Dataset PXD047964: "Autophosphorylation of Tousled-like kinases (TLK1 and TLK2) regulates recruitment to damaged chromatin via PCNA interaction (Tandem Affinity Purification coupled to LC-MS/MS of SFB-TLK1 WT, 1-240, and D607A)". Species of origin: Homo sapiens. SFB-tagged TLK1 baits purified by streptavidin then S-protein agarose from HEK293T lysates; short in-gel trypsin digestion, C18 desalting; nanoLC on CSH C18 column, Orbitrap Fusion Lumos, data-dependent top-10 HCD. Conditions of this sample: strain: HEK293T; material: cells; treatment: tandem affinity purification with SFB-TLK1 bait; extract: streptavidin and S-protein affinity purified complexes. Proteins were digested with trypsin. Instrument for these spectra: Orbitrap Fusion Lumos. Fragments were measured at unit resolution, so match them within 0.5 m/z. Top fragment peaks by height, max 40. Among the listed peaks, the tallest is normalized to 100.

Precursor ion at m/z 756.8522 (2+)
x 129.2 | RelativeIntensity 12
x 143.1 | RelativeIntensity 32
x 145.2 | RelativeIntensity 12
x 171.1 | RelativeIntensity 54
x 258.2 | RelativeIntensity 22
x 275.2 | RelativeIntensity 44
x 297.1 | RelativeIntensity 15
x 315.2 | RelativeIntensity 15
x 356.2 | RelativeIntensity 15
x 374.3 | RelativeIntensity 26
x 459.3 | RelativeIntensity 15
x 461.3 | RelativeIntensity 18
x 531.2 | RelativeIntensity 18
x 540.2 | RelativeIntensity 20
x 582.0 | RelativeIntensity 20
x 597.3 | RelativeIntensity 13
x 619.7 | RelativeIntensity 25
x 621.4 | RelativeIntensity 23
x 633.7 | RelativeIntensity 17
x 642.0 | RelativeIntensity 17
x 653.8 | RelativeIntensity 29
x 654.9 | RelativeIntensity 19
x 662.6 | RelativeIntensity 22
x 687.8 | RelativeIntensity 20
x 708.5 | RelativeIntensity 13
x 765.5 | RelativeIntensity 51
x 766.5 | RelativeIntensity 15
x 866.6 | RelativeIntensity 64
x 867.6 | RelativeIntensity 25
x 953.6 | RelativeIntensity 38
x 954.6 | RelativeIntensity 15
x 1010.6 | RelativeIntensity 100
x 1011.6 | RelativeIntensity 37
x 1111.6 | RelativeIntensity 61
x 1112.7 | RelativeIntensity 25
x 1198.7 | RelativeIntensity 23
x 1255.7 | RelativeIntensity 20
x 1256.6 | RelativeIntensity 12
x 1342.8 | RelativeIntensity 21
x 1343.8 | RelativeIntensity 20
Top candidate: VASGSTGSTGSC[Carbamidomethyl]SVGAK
Certainty: high
PTMs: carbamidomethylation on C12
Theoretical neutral mass: 1511.6886 Da
Precursor error: +0.8 ppm
Backbone bonds with an ion: 13 of 16
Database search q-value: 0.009
Protein: Serine/threonine-protein kinase tousled-like 1 (TLK1, Q9UKI8)
Observed mass: 1511.690 Da
Matched peaks: 129.2 [y1-H2O], 143.1 [a2], 171.1 [b2], 258.2 [b3], 275.2 [y3], 297.1 [b4-H2O], 315.2 [b4], 374.3 [y4], 461.3 [y5], 621.4 [y6], 708.5 [y7], 765.5 [y8], 766.5 [y8 M+1], 866.6 [y9], 867.6 [y9 M+1], 953.6 [y10], 954.6 [y10 M+1], 1010.6 [y11], 1011.6 [y11 M+1], 1111.6 [y12], 1112.7 [y12 M+1], 1198.7 [y13], 1255.7 [y14], 1256.6 [y14 M+1], 1342.8 [y15], 1343.8 [y15 M+1]